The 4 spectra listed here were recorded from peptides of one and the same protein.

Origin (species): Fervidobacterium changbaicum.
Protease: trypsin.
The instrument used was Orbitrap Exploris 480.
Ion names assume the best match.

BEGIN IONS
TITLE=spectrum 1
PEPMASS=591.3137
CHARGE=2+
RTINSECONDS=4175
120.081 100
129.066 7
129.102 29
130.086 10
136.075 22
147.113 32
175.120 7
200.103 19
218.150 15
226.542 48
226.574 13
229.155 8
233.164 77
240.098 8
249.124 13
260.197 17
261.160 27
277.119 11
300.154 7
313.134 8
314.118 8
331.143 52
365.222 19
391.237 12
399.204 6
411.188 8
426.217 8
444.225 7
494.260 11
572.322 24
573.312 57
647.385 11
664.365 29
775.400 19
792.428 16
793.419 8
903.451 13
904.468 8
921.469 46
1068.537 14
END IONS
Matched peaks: 120.081 F immonium; 233.164 a2; 921.469 y8; 147.113 y1; 664.365 y6; 129.102 y1-18; 261.160 b2; 365.222 y3; 775.400 y7-17; 792.428 y7; 218.150 y2; 1068.537 y9; 903.451 y8-18; 249.124 int. FE-28; 494.260 y4; 277.119 int. FE; 130.086 y1-17; 300.154 int. GLE
Call: LFEQGLEFAK 0.99

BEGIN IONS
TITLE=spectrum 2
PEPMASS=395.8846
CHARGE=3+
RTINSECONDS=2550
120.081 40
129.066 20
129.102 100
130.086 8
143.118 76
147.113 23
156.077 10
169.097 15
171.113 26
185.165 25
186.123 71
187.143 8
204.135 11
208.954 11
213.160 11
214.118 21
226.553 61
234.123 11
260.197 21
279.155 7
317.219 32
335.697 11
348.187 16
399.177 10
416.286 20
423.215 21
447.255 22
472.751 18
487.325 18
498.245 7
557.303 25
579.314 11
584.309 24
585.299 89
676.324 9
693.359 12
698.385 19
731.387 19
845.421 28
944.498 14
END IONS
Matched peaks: 129.102 y1-18; 585.299 b6-17; 186.123 y2-18; 120.081 F immonium; 845.421 y8; 584.309 y6; 147.113 y1; 447.255 y5; 423.215 y8^2; 129.066 b2; 731.387 y7; 472.751 y9^2; 348.187 y4; 944.498 y9; 204.135 y2; 399.177 int. NFH; 130.086 y1-17; 498.245 int. VNFH
Call: AGIVNFHVGSGK 0.99

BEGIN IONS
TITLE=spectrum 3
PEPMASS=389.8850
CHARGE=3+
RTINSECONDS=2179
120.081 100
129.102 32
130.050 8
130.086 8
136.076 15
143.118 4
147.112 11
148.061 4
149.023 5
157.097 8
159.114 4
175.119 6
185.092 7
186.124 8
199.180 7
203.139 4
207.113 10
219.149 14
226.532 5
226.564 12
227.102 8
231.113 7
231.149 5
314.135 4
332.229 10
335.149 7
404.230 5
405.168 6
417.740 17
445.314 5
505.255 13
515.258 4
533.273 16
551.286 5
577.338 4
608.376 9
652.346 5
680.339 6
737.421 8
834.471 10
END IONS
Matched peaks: 120.081 F immonium; 129.102 y1-18; 417.740 y7^2; 136.076 Y immonium; 219.149 a2; 147.112 y1; 834.471 y7; 332.229 y3; 608.376 y5; 157.097 int. SP-28; 130.086 y1-17; 737.421 y6; 186.124 int. GK; 227.102 int. PE; 185.092 int. SP; 445.314 y4; 314.135 int. SPE
Call: VFSPEYIGKK 0.99

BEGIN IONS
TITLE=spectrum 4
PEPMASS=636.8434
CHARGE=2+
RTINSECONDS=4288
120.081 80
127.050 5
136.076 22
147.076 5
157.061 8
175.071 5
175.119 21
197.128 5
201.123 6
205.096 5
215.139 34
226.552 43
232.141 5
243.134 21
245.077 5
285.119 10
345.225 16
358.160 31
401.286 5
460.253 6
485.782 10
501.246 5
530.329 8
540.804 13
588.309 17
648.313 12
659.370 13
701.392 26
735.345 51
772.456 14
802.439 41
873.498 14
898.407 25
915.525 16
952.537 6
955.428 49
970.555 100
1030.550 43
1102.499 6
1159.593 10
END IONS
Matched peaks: 970.555 y8; 175.119 y1; 873.498 y7; 772.456 y6; 659.370 y5; 540.804 y9-18^2; 485.782 y8^2; 285.119 b3-18; 530.329 y4; 157.061 b2-18; 952.537 y8-18; 147.076 a2; 401.286 y3; 175.071 b2
Call: SSQPTLEEILR 0.99
Probable second peptide in the scan: GDFGYSFYYR, 2+, precursor 637.78. Ions: 501.246 y3; 648.313 y4; 735.345 y5; 898.407 y6; 955.428 y7; 1102.499 y8

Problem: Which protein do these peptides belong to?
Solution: Isoaspartyl dipeptidase (CBS1_05680, A0ABX5QS25).

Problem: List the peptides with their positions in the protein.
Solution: VFSPEYIGKK (10-19), SSQPTLEEILR (164-174), AGIVNFHVGSGK (189-200), LFEQGLEFAK (231-240).

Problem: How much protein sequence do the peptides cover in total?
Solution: 11% (43 of 387 residues).